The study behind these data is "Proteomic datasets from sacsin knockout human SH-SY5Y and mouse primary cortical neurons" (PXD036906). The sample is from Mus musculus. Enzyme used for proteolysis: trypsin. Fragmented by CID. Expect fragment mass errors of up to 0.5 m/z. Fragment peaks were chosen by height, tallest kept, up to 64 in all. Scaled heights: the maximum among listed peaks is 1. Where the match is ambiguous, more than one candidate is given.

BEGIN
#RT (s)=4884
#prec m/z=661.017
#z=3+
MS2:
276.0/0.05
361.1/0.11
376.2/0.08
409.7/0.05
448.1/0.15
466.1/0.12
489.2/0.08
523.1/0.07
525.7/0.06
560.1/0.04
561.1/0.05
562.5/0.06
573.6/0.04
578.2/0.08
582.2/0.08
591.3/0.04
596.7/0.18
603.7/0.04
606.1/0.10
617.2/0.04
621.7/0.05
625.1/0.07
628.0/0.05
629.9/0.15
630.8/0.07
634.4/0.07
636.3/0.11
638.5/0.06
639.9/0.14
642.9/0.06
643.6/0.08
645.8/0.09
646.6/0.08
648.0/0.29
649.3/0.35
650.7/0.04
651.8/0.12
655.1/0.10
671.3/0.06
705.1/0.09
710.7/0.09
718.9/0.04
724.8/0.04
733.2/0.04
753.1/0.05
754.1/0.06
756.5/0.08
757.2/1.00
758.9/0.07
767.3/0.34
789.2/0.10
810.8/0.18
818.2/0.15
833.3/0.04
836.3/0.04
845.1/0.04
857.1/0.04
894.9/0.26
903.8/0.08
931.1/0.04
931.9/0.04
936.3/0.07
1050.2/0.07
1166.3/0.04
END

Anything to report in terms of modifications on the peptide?
Yes, it bears a TMT 6/10/11-plex tag on the N-terminus.

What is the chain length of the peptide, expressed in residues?
A total of 15 residues.

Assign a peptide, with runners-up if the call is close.
(+229.16)-TNEMLLNFNNLSSVR, very strong

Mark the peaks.
y3 (361.1); y4 (448.1); b6++ (466.1); b7++ (523.1); y9++ (525.7); y5 (561.1); y10++ (582.2); b8++ (596.7); y11-H2O++ (629.9); parent-H2O+++ (655.1); b4 (705.1); b10++ (710.7); b11++ (767.3); y7 (789.2); b12++ (810.8); b5 (818.2); b14-H2O++ (894.9); b14++ (903.8); y8 (936.3)

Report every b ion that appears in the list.
b4, b5, b6, b7, b8, b10, b11, b12 and b14.

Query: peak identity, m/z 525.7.
Identity of m/z 525.7: y9++ - the last 9 residues (NFNNLSSVR), charge 2+.

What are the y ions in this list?
y3, y4, y5, y7, y8, y9 and y10.

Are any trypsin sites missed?
Zero missed sites.